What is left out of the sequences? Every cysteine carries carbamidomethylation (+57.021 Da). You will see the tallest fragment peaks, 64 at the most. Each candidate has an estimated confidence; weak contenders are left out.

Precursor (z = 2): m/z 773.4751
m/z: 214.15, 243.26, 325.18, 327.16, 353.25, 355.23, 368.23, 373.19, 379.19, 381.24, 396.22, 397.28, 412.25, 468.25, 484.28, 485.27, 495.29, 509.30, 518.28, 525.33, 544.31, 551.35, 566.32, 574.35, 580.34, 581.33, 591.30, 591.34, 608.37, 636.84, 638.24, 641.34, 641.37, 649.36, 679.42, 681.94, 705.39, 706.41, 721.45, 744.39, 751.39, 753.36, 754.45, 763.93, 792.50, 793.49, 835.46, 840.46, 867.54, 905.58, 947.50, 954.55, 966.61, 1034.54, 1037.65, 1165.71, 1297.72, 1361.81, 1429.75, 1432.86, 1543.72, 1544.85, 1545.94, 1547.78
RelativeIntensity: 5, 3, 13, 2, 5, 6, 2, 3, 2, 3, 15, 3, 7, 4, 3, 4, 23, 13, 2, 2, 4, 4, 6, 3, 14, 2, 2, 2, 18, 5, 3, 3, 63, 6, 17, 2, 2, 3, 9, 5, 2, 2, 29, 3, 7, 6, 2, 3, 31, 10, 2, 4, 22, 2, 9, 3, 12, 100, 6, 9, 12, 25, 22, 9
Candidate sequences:
1. IAPVQAVIIPIQQR (secure, 99%)
PTMs: none
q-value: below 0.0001
Ion assignments: 325.18 int PVQ | 381.24 b4 | 397.28 int AVII | 412.25 int QAVI | 495.29 int PVQAV | 509.30 b5 | 544.31 y4 | 580.34 b6 | 608.37 int PVQAVI | 641.37 y5 | 679.42 b7 | 754.45 y6 | 792.50 b8 | 867.54 y7 | 905.58 b9 | 966.61 y8 | 1037.65 y9 | 1165.71 y10 | 1361.81 y12 | 1432.86 y13 | 1545.94 p

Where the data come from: Digestion: trypsin.